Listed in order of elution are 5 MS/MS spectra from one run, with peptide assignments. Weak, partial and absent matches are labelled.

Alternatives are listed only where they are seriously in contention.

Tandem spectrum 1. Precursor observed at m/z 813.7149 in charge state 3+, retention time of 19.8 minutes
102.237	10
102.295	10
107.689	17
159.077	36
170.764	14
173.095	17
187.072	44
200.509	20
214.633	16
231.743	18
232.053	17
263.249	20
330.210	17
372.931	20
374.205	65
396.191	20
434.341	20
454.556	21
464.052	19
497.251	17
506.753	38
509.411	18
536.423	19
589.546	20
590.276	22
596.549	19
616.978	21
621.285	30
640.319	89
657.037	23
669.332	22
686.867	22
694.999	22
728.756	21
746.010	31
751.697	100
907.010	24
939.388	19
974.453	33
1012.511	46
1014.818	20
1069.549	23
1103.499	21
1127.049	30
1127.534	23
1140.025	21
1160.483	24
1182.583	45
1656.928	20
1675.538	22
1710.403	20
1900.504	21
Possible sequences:
  GEP[Oxidation]GPQGHAGAQGPP[Oxidation]GPP[Oxidation]GINGSP[Oxidation]GGK | 35%
Precursor neutral mass: 2438.123 Da
Matched peaks:
- y25+++, 751.697
- y14++, 640.319
- y4, 374.205
- y11, 1012.511
- y13, 1182.583
- b2, 187.072
- y11++, 506.753
- a2, 159.077
- y25++, 1127.049
- b12, 1103.499
- internal-P[Oxidation]GPQ, 396.191

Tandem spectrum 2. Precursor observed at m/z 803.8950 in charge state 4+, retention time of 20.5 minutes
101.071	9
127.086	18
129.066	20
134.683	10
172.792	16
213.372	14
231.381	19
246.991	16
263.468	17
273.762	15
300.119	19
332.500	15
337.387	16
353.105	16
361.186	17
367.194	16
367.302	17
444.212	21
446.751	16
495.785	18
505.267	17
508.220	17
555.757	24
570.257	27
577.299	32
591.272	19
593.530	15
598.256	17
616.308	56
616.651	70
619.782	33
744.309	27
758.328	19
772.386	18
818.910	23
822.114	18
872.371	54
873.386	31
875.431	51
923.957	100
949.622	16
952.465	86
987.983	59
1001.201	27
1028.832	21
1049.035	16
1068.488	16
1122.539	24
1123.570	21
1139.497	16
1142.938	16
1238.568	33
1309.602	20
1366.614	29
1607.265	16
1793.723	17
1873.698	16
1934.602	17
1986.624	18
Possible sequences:
  GAP[Oxidation]GEKGEGGP[Oxidation]P[Oxidation]GVAGPP[Oxidation]GGSGPAGP[Oxidation]P[Oxidation]GPQGVKGER | 15%
  GAP[Oxidation]GEKGEGGP[Oxidation]P[Oxidation]GVAGPP[Oxidation]GGSGPAGPP[Oxidation]GP[Oxidation]QGVKGER | 15%
Positional isomers that this scan does not fully resolve.
Precursor neutral mass: 3211.551 Da
Matched peaks, assuming the first:
- y20++, 923.957
- y21++, 952.465
- y22++, 987.983
- y20+++, 616.308
- y19++, 875.431
- b14++, 619.782
- b14, 1238.568
- y11++, 577.299
- b16, 1366.614
- b13++, 570.257
- y25++, 1122.539
- y18++, 818.910
- internal-EKGE, 444.212
- y34+++, 1028.832
- b15, 1309.602
- b2, 129.066
- internal-P[Oxidation]GE, 300.119
- y3, 361.186
- b13, 1139.497
- a2, 101.071

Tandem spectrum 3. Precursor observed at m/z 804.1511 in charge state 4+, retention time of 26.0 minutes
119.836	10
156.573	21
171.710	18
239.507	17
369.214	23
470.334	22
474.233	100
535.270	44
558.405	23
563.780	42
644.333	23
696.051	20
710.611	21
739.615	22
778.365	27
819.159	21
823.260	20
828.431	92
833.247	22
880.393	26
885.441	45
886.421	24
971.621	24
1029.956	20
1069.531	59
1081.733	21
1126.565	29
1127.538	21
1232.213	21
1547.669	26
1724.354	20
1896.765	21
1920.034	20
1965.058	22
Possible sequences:
  GPSGPP[Oxidation]GPDGNKGEP[Oxidation]GVVGAVGTAGPSGPSGLP[Oxidation]GER | 30%
Precursor neutral mass: 3212.575 Da
Matched peaks:
- y4, 474.233
- y8, 828.431
- y11, 1069.531
- y9, 885.441
- y11++, 535.270
- y12++, 563.780
- y12, 1126.565
- y6, 644.333
- internal-P[Oxidation]GVV, 369.214

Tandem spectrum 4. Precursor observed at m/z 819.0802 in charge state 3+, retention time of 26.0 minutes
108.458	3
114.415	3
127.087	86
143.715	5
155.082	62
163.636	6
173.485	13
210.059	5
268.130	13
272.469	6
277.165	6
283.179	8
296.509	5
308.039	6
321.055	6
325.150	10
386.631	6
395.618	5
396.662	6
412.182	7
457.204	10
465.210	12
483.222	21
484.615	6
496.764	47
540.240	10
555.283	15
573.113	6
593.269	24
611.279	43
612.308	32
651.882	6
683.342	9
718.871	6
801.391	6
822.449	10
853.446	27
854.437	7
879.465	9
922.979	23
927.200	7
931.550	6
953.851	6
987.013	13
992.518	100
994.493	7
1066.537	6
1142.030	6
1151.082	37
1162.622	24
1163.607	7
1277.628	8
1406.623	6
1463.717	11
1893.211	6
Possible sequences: no confident match
Precursor neutral mass: 2454.219 Da

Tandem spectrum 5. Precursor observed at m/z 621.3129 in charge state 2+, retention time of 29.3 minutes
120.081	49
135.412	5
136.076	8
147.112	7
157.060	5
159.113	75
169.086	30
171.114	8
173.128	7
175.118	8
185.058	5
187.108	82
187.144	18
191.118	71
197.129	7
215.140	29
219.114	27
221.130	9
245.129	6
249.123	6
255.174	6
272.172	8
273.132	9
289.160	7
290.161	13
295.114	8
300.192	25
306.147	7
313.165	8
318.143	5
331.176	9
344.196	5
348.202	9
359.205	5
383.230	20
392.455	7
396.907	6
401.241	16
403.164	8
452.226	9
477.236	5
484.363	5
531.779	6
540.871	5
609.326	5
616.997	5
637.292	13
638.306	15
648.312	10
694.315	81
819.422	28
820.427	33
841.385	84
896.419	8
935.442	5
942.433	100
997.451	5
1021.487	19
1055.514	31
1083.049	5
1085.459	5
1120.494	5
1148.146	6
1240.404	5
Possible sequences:
  SVITFGS[Formyl]YSPR | 80%
  SVITFGSYS[Formyl]PR | 5%
Positional isomers that this scan does not fully resolve.
Precursor neutral mass: 1240.611 Da
Matched peaks, assuming the first:
- y8, 942.433
- y7, 841.385
- b2, 187.108
- y6, 694.315
- a2, 159.113
- imm. F, 120.081
- y9, 1055.514
- internal-IT, 215.140
- b3, 300.192
- b4-H2O, 383.230
- internal-IT-CO, 187.144
- b4, 401.241
- y5, 637.292
- internal-TF-CO, 221.130
- y2, 272.172
- imm. Y, 136.076
- y1, 175.118
- internal-TFG, 306.147
- internal-IT-H2O, 197.129
- internal-TF, 249.123
- y3, 359.205

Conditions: Digestion protease: trypsin. Acquisition details: instrument Orbitrap Fusion, fragmentation HCD.